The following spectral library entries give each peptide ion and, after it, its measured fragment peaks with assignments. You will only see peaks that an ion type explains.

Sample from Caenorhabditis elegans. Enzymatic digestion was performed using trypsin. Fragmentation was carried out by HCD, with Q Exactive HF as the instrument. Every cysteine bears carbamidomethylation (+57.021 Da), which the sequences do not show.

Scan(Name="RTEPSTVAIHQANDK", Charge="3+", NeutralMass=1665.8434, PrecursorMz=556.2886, data=[(129.102, 100, "y1-H2O"), (130.086, 33, "y1-NH3"), (147.112, 31, "y1"), (356.673, 37, "y6 2+"), (387.198, 26, "b3"), (447.220, 35, "y4"), (546.799, 26, "b10 2+"), (553.272, 34, "b5-H2O"), (575.280, 49, "y5"), (672.333, 45, "b6"), (712.335, 51, "y6"), (771.403, 35, "b7"), (842.447, 31, "b8"), (955.539, 29, "b9")])
Assignment confidence: very strong, 99%